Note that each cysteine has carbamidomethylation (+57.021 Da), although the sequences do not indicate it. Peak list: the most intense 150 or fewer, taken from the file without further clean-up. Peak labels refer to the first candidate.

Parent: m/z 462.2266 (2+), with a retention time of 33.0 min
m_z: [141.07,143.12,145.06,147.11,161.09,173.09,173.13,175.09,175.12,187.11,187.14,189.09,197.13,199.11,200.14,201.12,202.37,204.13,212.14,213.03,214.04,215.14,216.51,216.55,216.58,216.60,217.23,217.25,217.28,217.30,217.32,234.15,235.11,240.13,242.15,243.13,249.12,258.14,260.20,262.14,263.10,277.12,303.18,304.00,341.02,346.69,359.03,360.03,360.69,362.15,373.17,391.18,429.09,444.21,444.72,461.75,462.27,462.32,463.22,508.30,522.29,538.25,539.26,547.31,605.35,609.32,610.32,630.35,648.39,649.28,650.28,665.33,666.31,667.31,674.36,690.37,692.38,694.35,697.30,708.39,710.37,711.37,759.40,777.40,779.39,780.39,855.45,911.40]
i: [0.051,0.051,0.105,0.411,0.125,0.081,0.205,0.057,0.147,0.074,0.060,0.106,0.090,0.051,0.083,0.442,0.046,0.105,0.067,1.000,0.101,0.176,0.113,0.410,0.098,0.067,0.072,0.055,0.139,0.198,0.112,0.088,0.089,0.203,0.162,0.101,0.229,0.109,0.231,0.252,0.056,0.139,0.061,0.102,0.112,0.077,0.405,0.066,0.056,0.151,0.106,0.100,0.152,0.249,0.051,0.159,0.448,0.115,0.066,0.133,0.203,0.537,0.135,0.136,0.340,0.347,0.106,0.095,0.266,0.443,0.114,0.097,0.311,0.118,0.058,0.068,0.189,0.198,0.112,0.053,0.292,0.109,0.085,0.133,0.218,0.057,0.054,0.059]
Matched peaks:
- 147.11: y1 +K
- 262.14: y2 +D
- 391.18: y3 +E
- 538.25: y4 +F
- 666.31: y5 +Q
- 779.39: y6 +L
- 145.06: b2 +GS
- 258.14: b3 +L
- 373.17: y3-18
- 649.28: y5-17
- 240.13: b3-18
- 539.26: y4 13C
- 650.28: y5-17 13C
- 780.39: y6 13C
Best candidate: GSLQFEDK
Match confidence: 99%
Other contenders: none
PTMs: none | Chemical formula: C40H62N10O15 | Calculated mass: 922.4396 Da | Precursor mass error: -1.0 ppm | Share of listed intensity explained: 22% | Bond coverage: 6 of 7 | Precursor neutral mass: 922.439 Da | Stretches of unproven order: G1-S2

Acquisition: The sample comes from Bos taurus. Tissue homogenised with beads, protein extracted and digested with the PreOmics iST kit; peptides in 3% acetonitrile/0.1% formic acid analysed by label-free nanoLC-MS/MS on an M-Class UPLC coupled to a Q Exactive HF-X; MaxQuant/Andromeda search. Sample conditions: material: hypothalamic arcuate nucleus. The peptides result from digestion with trypsin. Precursor fragmentation: HCD.